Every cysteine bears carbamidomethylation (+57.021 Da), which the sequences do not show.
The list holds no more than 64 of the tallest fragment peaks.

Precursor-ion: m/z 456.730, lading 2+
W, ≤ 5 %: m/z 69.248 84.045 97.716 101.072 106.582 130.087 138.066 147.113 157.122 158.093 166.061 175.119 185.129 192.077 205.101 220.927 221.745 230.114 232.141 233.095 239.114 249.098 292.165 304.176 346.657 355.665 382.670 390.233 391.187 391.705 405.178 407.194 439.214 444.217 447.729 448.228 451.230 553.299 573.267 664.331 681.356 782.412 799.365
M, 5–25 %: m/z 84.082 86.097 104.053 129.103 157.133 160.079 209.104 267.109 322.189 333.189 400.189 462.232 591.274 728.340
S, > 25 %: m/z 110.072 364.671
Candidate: LAHEETGR, almost certain, 99%
PTMs: none; Chemical formula: C37H61N13O14; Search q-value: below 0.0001; Neutral mass: 911.445 Da; Order taken from the database: none
Interpreted peaks: y1 (175.119), y2 (232.141), y3 (333.189), y4 (462.232), y5 (591.274), y6 (728.340), y6++ (364.671), y7 (799.365), y7++ (400.189), b2 (185.129), b3 (322.189), b4 (451.230), y1-NH3 (158.093), y4-H2O (444.217), y5-H2O (573.267), y6-H2O++ (355.665), y7-H2O++ (391.187), b3-H2O (304.176), a2 (157.133), parent-H2O++ (447.729), int. AH (209.104), int. HE-CO (239.114), int. HE-H2O (249.098), int. HE (267.109), imm. E-H2O (84.045), imm. L/I (86.097), imm. H (110.072)

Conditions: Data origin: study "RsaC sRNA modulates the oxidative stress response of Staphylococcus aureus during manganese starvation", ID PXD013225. The sample was prepared from Staphylococcus aureus. The study examines how the atypical small RNA RsaC of Staphylococcus aureus controls the oxidative stress response, manganese import and nutritional immunity. Label-free proteomics compared cytoplasmic proteins of tested strains grown for 6 h in BHI or in manganese-depleted (chelex-treated) BHI with or without added MnCl2. Conditions of this sample: material: cytoplasmic proteins; method: label-free nanoLC-MS/MS. Proteins were proteolysed with trypsin.